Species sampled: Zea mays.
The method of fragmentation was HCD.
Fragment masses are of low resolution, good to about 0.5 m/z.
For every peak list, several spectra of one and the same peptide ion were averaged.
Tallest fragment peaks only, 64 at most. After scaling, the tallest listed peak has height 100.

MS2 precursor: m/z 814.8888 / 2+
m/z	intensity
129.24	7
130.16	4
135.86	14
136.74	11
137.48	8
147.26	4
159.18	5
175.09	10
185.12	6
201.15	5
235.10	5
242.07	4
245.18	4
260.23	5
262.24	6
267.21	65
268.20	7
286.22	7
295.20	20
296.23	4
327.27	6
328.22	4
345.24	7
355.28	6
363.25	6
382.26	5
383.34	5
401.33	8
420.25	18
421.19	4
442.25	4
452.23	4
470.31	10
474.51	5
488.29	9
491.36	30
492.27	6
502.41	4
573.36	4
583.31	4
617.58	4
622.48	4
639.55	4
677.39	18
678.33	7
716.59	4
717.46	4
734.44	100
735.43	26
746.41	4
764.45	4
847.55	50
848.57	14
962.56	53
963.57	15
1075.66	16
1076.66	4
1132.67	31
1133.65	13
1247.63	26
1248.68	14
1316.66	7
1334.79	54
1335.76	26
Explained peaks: y1 +R = 175.09 | y2 +S = 262.24 | y3 +T = 363.25 | y4 +G = 420.25 | y5 +A = 491.36 | y6 +W = 677.39 | y7 +G = 734.44 | y8 +I = 847.55 | y9 +D = 962.56 | y10 +L = 1075.66 | y11 +G = 1132.67 | y12 +N(deam) = 1247.63 | y13 +S = 1334.79 | b2 +FF = 295.20 | b3 +S = 382.26 | y2-NH3 = 245.18 | y3-H2O = 345.24 | y13-H2O = 1316.66 | b7-H2O = 764.45 | a2 = 267.21 | imm W = 159.18 | y4 iso1 = 421.19 | y5 iso1 = 492.27 | y6 iso1 = 678.33 | y7 iso1 = 735.43 | y8 iso1 = 848.57 | y9 iso1 = 963.57 | y10 iso1 = 1076.66 | y11 iso1 = 1133.65 | y13 iso1 = 1335.76
Assignment: FFSN(deam)GLDIGWAGTSR, 99%